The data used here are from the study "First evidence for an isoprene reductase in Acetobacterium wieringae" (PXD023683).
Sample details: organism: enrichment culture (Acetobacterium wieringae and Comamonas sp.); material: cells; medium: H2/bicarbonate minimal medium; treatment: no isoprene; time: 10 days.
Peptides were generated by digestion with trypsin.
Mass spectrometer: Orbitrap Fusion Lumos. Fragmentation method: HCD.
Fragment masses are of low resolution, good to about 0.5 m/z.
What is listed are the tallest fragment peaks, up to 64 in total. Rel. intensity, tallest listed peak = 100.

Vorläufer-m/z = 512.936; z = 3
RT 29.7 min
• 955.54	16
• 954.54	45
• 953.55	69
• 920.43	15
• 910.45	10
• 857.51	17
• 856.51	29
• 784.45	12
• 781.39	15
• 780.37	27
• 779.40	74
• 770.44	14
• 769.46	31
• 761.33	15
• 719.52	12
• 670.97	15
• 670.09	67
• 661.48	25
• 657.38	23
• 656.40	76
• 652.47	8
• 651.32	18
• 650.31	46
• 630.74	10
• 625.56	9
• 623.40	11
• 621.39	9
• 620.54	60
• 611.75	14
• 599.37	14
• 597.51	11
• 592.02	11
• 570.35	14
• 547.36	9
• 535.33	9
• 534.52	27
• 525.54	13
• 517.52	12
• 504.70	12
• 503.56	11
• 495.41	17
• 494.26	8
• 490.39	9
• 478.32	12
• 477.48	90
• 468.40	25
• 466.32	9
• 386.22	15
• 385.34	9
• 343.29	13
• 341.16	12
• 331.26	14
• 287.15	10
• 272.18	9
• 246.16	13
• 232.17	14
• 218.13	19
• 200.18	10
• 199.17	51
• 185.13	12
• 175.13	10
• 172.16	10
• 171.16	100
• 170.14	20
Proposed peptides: {"VVVGDNPSLGMHVGR": 0.99}
Modified residues: none
Formula: C65H109N21O20S
Calculated mass: 1535.7878 Da
Explained intensity: 56%
Annotation:
175.13 y1+
232.17 y2+
331.26 y3+
468.40 y4+
599.37 y5+
656.40 y6+
769.46 y7+
856.51 y8+
953.55 y9+
477.48 y9++
534.52 y10++
592.02 y11++
620.54 y12++
670.09 y13++
719.52 y14++
199.17 b2+
341.16 b7++
171.16 a2+
657.38 y6+ isotope
770.44 y7+ isotope
857.51 y8+ isotope
954.54 y9+ isotope